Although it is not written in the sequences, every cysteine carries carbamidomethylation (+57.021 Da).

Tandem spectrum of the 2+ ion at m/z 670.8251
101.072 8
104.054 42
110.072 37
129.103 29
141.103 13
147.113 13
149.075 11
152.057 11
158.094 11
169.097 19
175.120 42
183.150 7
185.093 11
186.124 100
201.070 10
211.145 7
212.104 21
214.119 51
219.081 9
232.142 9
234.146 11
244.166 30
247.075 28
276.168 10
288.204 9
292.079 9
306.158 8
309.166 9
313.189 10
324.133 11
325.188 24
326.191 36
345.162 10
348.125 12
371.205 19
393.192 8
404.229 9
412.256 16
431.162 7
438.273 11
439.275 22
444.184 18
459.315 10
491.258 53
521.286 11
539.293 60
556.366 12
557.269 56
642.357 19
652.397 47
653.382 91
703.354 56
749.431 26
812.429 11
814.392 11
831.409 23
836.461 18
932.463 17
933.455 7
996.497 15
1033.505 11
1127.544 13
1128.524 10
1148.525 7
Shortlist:
  NVMCSPLPAHSK (very high)
Calculated mass: 1339.6377 Da
Precursor mass error: -1.5 ppm
Cleavages seen: 8 of 11
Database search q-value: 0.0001
Protein: Sulfite reductase [NADPH] subunit beta (cys-4, Q7S8U6)
Position in protein: 1103-1114
Protein's organism: Neurospora crassa
Ions assigned: 186.124 (a2); 539.293 (y5); 214.119 (b2); 104.054 (Imm-M); 110.072 (Imm-H); 129.103 (y1-H2O); 749.431 (y7); 371.205 (y3); 836.461 (y8); 996.497 (y9); 1127.544 (y10); 147.113 (y1); 521.286 (y5-H2O); 234.146 (y2); 345.162 (b3); 306.158 (PAH internal); 393.192 (PAHS internal)

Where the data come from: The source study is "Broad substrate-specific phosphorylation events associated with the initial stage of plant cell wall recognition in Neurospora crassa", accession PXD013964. Organism of origin: Neurospora crassa. Recorded for this sample: strain: FGSC 2489; genotype: wild type; medium: Vogel's salts, pre-grown on 2% sucrose; treatment: D-xylose; dose: 2 mM; time: 2 minute. Cleaved with trypsin. The experiment used Q Exactive as its mass spectrometer.